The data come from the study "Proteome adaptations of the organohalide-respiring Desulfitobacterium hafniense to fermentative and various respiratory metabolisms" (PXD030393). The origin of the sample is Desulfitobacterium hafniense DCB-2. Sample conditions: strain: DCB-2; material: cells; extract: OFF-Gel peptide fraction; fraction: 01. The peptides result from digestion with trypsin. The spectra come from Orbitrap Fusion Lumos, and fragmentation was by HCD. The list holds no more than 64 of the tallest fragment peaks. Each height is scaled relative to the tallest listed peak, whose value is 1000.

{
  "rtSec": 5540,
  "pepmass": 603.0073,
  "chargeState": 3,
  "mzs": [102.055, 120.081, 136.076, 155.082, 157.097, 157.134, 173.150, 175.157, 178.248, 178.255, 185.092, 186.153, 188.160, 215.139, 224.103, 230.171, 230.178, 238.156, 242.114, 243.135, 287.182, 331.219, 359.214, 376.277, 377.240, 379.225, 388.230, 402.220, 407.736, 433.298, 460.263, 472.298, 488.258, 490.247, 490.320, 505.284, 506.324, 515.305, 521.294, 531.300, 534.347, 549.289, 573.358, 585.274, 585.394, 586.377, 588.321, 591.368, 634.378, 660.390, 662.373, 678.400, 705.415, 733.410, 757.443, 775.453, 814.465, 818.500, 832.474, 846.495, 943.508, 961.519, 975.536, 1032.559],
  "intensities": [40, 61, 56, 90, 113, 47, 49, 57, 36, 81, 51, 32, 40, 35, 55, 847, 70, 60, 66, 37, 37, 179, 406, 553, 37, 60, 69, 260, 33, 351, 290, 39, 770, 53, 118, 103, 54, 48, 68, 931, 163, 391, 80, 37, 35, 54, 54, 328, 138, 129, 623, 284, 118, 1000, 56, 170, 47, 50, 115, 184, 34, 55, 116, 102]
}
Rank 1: [TMT6plex]-GDFLAIEGPSGTGK[TMT6plex]
Reliability: firm
Runners-up: none
Mods: a TMT 6/10/11-plex tag on the N-terminus and a TMT 6/10/11-plex tag on K14 | Formula: C75[13C]8H133N17[15N]2O25 | Theoretical neutral mass: 1805.9929 Da | Precursor mass error: +4.0 ppm | Share of listed intensity explained: 65% | Bond coverage: 12 of 13 | Source protein: ABC transporter related (Dhaf_3473, B8FQ30) | Position in protein: 32-45 | Protein's organism: Desulfitobacterium hafniense
Assigned peaks:
376.277	y1
433.298	y2
534.347	y3
591.368	y4
678.400	y5
775.453	y6
388.230	y6++
832.474	y7
961.519	y8
402.220	b2
549.289	b3
662.373	b4
733.410	b5
846.495	b6
975.536	b7
1032.559	b8
573.358	y4-H2O
287.182	y4-H2O++
660.390	y5-H2O
757.443	y6-H2O
379.225	y6-H2O++
814.465	y7-H2O
407.736	y7-H2O++
943.508	y8-H2O
521.294	a3
634.378	a4
705.415	a5
818.500	a6
155.082	internal GP
157.097	internal PS-CO
185.092	internal PS
215.139	internal IE-CO
224.103	internal GPS-H2O
242.114	internal GPS
243.135	internal IE
102.055	immonium E
120.081	immonium F
230.171	cleaved tag